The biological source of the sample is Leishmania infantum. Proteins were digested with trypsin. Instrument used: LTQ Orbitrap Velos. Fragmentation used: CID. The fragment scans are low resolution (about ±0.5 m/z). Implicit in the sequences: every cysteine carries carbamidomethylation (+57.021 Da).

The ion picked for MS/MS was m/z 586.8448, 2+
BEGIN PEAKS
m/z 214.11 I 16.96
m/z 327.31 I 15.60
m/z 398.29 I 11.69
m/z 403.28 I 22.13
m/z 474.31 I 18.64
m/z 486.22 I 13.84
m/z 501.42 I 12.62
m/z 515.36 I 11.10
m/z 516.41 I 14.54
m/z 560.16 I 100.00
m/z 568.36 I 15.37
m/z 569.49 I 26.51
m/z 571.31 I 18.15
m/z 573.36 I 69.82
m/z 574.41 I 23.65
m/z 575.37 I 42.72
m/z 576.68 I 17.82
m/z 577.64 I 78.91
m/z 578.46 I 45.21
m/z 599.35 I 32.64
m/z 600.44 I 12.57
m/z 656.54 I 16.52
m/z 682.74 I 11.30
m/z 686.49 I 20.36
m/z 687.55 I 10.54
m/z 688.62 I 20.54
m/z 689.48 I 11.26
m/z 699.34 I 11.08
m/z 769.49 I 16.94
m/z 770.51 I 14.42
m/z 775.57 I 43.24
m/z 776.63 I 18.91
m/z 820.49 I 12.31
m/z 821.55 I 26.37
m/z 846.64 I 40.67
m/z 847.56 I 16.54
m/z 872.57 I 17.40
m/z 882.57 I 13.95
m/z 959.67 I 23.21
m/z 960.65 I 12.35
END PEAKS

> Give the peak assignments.
474.31 → y3 +WLR
575.37 → y4 +T
688.62 → y5 +L
775.57 → y6 +S
846.64 → y7 +A
959.67 → y8 +L
214.11 → b2 +VN
327.31 → b3 +L
398.29 → b4 +A
699.34 → b7 +SLT
577.64 → prec-H2O^2+
689.48 → y5 M+1
776.63 → y6 M+1
847.56 → y7 M+1
960.65 → y8 M+1

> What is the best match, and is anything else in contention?
* VNLASLTWLR, probability 99%